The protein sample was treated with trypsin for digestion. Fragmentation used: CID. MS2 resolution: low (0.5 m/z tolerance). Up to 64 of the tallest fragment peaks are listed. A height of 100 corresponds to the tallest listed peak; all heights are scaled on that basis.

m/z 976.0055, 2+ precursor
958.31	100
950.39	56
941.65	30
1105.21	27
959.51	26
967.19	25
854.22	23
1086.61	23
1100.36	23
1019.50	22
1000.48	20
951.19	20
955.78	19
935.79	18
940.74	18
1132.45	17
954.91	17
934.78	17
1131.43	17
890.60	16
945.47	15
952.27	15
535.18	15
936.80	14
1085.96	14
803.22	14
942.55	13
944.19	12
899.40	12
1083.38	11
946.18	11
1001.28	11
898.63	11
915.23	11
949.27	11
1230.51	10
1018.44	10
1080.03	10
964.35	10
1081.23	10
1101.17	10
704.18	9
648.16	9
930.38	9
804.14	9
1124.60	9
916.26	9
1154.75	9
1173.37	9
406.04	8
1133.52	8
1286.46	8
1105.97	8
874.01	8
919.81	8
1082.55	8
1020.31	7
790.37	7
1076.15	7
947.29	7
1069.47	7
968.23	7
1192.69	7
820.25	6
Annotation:
406.04: y4
535.18: y5 +E
648.16: y6 +L
890.60: y8 +EI
1018.44: y9 +Q
1131.43: y10 +L
1230.51: y11 +V
820.25: b7
1000.48: y9-H2O
704.18: b6-NH3
803.22: b7-NH3
967.19: precursor-H2O 2+
804.14: b7-NH3 13C
Proposed sequence: [+57.0215]-QSTSFLVLQEILESDGK, very weak, 35%; or anything else, moderate, 65%
Precursor neutral mass: 1949.996 Da